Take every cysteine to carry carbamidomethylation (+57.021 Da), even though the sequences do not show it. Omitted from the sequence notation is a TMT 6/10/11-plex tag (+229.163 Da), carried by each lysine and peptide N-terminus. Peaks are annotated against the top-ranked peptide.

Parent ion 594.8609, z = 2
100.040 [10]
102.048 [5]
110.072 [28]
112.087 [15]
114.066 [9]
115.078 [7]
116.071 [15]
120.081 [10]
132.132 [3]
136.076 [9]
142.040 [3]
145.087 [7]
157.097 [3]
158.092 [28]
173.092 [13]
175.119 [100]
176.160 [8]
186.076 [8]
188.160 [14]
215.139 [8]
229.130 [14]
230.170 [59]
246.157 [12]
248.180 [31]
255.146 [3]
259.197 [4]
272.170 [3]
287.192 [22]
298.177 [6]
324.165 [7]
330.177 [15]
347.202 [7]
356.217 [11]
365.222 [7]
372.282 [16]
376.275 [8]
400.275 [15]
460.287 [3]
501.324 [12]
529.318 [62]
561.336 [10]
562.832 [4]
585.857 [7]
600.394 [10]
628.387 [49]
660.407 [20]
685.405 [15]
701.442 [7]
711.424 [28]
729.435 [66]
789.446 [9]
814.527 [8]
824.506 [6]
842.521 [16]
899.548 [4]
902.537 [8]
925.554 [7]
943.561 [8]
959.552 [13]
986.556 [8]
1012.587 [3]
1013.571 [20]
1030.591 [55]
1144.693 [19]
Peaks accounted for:
112.087,immonium R-NH3
158.092,y1-NH3
173.092,int. TA
175.119,y1
215.139,int. TI
229.130,y2-NH3
230.170,tag ion
246.157,y2
259.197,a1
287.192,b1
330.177,y3-NH3
347.202,y3
372.282,a2
400.275,b2
460.287,y4
501.324,a3
529.318,b3
561.336,y5
585.857,parent-H2O(2+)
600.394,a4
628.387,b4
660.407,y6
701.442,a5
711.424,b5-H2O
729.435,b5
789.446,y7
814.527,a6
824.506,b6-H2O
842.521,b6
902.537,y8
925.554,b7-H2O
943.561,b7
What it could be:
* GLEVTITAR | very strong
Chemical formula: C49[13C]4H94N13[15N]O16; Intensity explained: 65%; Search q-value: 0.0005; Source protein: Complement C3 (C3, P01024); Organism: Homo sapiens; Measured neutral mass: 1187.707 Da; Order taken from the database: none

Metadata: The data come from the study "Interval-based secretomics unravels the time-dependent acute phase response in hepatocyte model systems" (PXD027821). The sample under study is from Homo sapiens. Experimental condition: material: secretome (cell culture supernatant). Protease for the digest: trypsin. The experiment used Q Exactive as its mass spectrometer.